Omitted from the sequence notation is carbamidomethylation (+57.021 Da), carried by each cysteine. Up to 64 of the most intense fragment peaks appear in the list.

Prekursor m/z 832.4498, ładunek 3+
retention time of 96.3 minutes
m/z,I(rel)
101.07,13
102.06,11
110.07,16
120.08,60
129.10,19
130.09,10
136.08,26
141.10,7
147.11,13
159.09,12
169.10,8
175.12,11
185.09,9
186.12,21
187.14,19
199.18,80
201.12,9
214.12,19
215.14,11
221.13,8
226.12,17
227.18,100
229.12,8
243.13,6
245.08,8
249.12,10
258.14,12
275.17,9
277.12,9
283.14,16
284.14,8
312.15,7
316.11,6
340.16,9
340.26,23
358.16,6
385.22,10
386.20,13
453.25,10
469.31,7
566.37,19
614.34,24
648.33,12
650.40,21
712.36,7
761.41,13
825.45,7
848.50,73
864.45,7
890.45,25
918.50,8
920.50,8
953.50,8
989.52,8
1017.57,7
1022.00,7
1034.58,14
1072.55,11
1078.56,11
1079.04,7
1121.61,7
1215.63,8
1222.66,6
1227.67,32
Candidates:
  ILIIDEATANVDPRTDELIQQK (0.90)
Modified residues: none
Molecular formula: C108H183N29O38
Precursor error: -0.1 ppm
Explained intensity: 40%
Backbone bonds with an ion: 7 of 21
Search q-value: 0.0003
Protein match: ATP-binding cassette sub-family C member 4 (Abcc4, E9Q236)
Residues: 1197-1218
Peak identities: y1 147.11; y2 275.17; y10 1227.67; y10++ 614.34; y15++ 864.45; y18++ 1022.00; b2 227.18; b3 340.26; y1-H2O 129.10; y1-NH3 130.09; y2-NH3 258.14; y3-H2O 385.22; y3-NH3 386.20; a2 199.18; internal VDP 312.15; internal DEA 316.11; internal IDE 358.16; internal PRTDEL 712.36; imm Q 101.07; imm E 102.06
Apparently also in the isolation window: ARFSWIEVTFENPQVQIHASPEHVVM[+15.9949]TR [z=4] - y1 175.12; b5 648.33; b6 761.41; b7 890.45; b8 989.52

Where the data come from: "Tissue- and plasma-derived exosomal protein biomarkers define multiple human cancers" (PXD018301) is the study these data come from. The study covers Homo sapiens and Mus musculus. The sample: strain: Pan02 (pancreatic cancer cell line); material: exosomes from cell culture supernatant; extract: sequential ultracentrifugation, tryptic digest. The sample was digested using trypsin. Peptide fragmentation: HCD.